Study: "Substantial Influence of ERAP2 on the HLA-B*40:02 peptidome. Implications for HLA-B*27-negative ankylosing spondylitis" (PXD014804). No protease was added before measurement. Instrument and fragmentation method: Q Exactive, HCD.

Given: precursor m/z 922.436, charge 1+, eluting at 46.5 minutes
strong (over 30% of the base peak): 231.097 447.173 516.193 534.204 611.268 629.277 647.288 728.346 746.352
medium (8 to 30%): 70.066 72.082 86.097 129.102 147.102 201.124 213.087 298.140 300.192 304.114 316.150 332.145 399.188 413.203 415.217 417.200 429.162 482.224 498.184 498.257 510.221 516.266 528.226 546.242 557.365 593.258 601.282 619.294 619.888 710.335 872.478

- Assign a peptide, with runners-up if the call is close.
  {"TETDSLVSA": "very high"}

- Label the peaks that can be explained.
  b2+ +TE at 231.097, b3+ +T at 332.145, b4+ +D at 447.173, b5+ +S at 534.204, b6+ +L at 647.288, b7+ +V at 746.352, b4-H2O+ at 429.162, b5-H2O+ at 516.193, b6-H2O+ at 629.277, b7-H2O+ at 728.346, a6+ at 619.294, internal SL at 201.124, internal DSL-H2O at 298.140, internal SLV at 300.192, internal TDS at 304.114, internal DSL at 316.150, internal DSLV at 415.217, internal TDSL at 417.200, immonium V at 72.082, immonium L/I at 86.097

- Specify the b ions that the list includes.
  b2, b3, b4, b5, b6 and b7.

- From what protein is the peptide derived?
  Segment polarity protein dishevelled homolog DVL-3 (DVL3, Q92997), residues 133 to 141.

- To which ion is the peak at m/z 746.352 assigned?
  The ion observed at m/z 746.352 is b7+. It represents the first 7 residues (TETDSLV), charge 1+.